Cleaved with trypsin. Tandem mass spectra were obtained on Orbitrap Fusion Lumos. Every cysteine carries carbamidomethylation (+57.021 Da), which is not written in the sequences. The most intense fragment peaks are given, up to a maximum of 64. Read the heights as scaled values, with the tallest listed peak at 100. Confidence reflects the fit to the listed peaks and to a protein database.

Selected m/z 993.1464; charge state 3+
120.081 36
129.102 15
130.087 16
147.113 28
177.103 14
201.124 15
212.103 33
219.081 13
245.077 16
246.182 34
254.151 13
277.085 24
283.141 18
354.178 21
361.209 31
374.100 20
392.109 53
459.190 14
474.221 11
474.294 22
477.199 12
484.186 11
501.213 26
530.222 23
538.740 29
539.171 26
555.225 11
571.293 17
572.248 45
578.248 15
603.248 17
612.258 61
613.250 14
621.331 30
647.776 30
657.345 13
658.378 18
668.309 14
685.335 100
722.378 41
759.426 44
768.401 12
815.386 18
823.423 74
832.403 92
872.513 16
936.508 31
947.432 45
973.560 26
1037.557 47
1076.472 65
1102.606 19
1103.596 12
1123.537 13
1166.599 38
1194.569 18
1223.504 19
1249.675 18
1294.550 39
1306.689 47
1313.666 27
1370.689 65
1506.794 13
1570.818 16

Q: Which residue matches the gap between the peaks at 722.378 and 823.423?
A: The observed gap, 101.045, agrees with the residue mass of threonine (T), 101.048.

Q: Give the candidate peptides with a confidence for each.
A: NPAAM(ox)ALFDEMSLSLGFETITTM(ox)IDVK (prob. 99%)

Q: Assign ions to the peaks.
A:
120.081  immonium F
129.102  y1-18
130.087  y1-17
147.113  y1
201.124  SL internal
212.103  b2
219.081  AM(ox) internal
245.077  DE internal
246.182  y2
283.141  b3
354.178  b4
361.209  y3
474.294  y4
477.199  TM(ox)ID internal
484.186  b5-17
501.213  b5
555.225  b6-17
571.293  PAAM(ox)AL internal
572.248  b6
621.331  y5
657.345  y11^2
658.378  y6-64
668.309  b7-17
685.335  b7
722.378  y6
759.426  y7-64
768.401  b8-64
823.423  y7
832.403  b8
872.513  y8-64
936.508  y8
947.432  b9
973.560  y9-64
1037.557  y9
1076.472  b10
1102.606  y10-64
1166.599  y10
1249.675  y11-64
1294.550  b12
1306.689  y12-64
1313.666  y11
1370.689  y12
1570.818  y14

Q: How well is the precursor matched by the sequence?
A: theoretical_mz=993.1463; error=+0.1 ppm.